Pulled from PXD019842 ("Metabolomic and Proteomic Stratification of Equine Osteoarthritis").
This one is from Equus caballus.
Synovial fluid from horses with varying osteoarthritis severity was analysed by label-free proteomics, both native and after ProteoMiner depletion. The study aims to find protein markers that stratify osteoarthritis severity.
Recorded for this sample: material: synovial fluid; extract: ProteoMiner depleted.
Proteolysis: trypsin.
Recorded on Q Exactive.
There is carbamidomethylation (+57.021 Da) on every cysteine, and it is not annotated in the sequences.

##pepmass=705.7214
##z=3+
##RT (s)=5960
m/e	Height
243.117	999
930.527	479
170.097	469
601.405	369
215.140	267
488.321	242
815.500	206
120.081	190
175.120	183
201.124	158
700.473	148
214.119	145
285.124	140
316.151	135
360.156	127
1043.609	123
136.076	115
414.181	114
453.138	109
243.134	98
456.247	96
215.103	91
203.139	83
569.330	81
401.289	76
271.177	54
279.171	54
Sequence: EIVNIMDGSLIDDVISLIR
P(correct): 99%
Chemical formula: C92H159N23O31S; Mass error: +6.2 ppm; Bonds covered: 11 of 18; Protein: Complement component C9 (C9, P48770); Precursor neutral mass: 2114.142 Da
Assigned peaks: 930.527 is y8, 601.405 is y5, 215.140 is a2, 488.321 is y4, 815.500 is y7, 175.120 is y1, 201.124 is internal-SL, 700.473 is y6, 214.119 is internal-VN, 1043.609 is y9, 243.134 is b2, 456.247 is b4, 215.103 is internal-DV, 569.330 is b5, 401.289 is y3, 271.177 is y2-NH3